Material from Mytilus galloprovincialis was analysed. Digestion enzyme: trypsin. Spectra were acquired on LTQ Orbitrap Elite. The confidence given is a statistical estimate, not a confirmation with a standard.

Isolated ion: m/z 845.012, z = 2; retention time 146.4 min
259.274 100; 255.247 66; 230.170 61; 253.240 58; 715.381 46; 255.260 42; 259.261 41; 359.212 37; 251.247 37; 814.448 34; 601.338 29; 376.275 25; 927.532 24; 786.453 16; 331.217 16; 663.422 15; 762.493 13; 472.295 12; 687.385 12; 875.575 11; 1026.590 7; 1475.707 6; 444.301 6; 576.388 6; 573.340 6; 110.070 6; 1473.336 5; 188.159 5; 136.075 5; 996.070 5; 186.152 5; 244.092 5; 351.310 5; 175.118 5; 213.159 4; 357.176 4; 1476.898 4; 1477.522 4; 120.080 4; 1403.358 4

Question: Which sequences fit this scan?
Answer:
- [TMT6plex]-EIENVLVSSIK[TMT6plex] [high, 99%]

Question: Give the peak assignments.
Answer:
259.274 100 unassigned; 255.247 66 unassigned; 230.170 61 intact tag; 253.240 58 unassigned; 715.381 46 b4; 255.260 42 unassigned; 259.261 41 unassigned; 359.212 37 b1; 251.247 37 unassigned; 814.448 34 b5; 601.338 29 b3; 376.275 25 y1; 927.532 24 b6; 786.453 16 a5; 331.217 16 a1; 663.422 15 y4; 762.493 13 y5; 472.295 12 b2; 687.385 12 a4; 875.575 11 y6; 1026.590 7 b7; 1475.707 6 unassigned; 444.301 6 a2; 576.388 6 y3; 573.340 6 a3; 110.070 6 unassigned; 1473.336 5 unassigned; 188.159 5 unassigned; 136.075 5 unassigned; 996.070 5 unassigned; 186.152 5 unassigned; 244.092 5 unassigned; 351.310 5 unassigned; 175.118 5 unassigned; 213.159 4 unassigned; 357.176 4 IEN internal; 1476.898 4 unassigned; 1477.522 4 unassigned; 120.080 4 unassigned; 1403.358 4 unassigned

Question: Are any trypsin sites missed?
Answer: None were missed.

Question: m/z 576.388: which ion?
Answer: m/z 576.388 = y3; the last 3 residues (SIK), charge 1+.